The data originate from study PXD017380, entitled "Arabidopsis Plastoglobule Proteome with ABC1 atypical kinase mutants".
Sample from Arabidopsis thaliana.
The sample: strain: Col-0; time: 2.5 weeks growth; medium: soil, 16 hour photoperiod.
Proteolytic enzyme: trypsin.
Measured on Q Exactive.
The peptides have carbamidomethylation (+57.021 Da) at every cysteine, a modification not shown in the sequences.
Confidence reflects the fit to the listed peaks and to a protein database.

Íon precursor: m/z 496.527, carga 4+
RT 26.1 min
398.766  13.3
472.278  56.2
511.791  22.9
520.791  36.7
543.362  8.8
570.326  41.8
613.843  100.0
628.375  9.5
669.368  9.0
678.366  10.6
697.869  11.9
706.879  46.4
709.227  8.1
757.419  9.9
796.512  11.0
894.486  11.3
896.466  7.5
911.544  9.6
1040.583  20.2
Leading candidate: KITEVGESVEDHSKLIAK - 90%
Elemental formula: C86H147N23O30 | Monoisotopic mass: 1982.0684 Da | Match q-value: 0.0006 | Precursor neutral mass: 1982.079 Da
Peak assignments: 796.512 (y7), 398.766 (y7 2+), 911.544 (y8), 1040.583 (y9), 520.791 (y9 2+), 570.326 (y10 2+), 613.843 (y11 2+), 678.366 (y12 2+), 706.879 (y13 2+), 472.278 (b4), 628.375 (b6), 757.419 (b7), 511.791 (y9-H2O 2+), 669.368 (y12-H2O 2+), 697.869 (y13-H2O 2+)